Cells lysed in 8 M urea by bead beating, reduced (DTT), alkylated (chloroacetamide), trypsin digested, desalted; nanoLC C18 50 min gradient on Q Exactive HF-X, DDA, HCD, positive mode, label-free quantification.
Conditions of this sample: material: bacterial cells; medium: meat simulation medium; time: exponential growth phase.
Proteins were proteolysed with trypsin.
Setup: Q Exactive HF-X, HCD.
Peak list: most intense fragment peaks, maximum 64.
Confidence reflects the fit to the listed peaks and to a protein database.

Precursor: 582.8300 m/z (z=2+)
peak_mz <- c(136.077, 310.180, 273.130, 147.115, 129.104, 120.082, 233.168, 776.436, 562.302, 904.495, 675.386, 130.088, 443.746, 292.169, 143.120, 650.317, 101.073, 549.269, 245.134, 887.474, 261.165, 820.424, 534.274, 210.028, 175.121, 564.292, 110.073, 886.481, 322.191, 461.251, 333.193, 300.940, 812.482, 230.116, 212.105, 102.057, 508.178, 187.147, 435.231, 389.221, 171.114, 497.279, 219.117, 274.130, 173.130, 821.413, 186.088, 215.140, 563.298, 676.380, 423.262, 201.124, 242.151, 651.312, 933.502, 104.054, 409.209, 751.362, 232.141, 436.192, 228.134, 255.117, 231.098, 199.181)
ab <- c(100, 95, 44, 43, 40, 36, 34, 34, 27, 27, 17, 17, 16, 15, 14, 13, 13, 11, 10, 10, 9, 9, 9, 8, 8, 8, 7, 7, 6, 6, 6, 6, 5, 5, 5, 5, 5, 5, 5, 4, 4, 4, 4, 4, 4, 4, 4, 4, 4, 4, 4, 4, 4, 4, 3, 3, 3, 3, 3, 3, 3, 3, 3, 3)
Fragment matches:
175.121 → y1
232.141 → y2
333.193 → y3
461.251 → y4
562.302 → y5
675.386 → y6
776.436 → y7
904.495 → y8
261.165 → b2
389.221 → b3
933.502 → b8
886.481 → y8-H2O
887.474 → y8-NH3
443.746 → y8-H2O++
233.168 → a2
101.073 → Imm-Q
120.082 → Imm-F
ID: FLQTLTQTGR (confidence 99%)
Chemical formula: C51H85N15O16; Calculated monoisotopic mass: 1163.6299 Da; Matched intensity: 31%; Bonds covered: 8 of 9; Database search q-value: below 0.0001; Observed mass: 1163.645 Da; Stretches of unproven order: F1-L2